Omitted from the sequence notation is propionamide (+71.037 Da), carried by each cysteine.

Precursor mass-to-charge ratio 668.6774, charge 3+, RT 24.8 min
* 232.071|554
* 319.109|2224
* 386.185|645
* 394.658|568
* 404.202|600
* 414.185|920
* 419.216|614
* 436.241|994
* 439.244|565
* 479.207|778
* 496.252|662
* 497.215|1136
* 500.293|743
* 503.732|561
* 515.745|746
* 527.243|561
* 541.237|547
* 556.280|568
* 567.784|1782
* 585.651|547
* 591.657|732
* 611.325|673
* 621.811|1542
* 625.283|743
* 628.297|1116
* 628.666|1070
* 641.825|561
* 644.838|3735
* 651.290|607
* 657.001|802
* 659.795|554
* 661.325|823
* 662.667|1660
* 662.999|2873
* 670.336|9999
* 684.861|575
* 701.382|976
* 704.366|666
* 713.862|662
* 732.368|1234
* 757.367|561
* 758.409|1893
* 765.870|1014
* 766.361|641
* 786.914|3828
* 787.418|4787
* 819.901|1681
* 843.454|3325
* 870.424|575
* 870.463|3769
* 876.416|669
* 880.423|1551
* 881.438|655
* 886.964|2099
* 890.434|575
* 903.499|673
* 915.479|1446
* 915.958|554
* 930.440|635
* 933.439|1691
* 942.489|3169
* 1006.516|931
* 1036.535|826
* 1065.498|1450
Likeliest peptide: CGSLGNIHH[Oxidation]KPGGGQVEVK
Assignment confidence: 35%
Close rivals: CGSLGNIH[Oxidation]HKPGGGQVEVK [35%]; CGSLGNIHHKP[Oxidation]GGGQVEVK [5%]
These differ only in where the modification sits.
Observed mass: 2003.010 Da
Fragment matches (best match):
- b2, 232.071
- b3, 319.109
- int. IHH[Oxidation], 404.202
- b4-H2O, 414.185
- int. HH[Oxidation]K, 419.216
- int. PGGGQV, 496.252
- b9(2+), 503.732
- b10(2+), 567.784
- y12(2+), 644.838
- precursor-H2O(3+), 662.667
- precursor-NH3(3+), 662.999
- y13(2+), 701.382
- b15-NH3(2+), 757.367
- y14(2+), 758.409
- b15(2+), 765.870
- y15(2+), 786.914
- y15(2+) 13C, 787.418
- y16(2+), 843.454
- y9, 870.463
- y17(2+), 886.964
- y18(2+), 915.479

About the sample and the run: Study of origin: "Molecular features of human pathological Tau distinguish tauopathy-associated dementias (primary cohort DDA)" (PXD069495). Source species: Homo sapiens. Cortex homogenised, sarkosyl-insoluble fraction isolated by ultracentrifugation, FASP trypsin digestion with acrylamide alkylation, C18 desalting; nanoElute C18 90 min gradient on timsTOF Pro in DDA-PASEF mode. Sample details: material: cerebral cortex; clinical group: Alzheimer disease; extract: sarkosyl-insoluble fraction. Digestion of the proteins employed trypsin. Acquisition instrument: timsTOF Pro.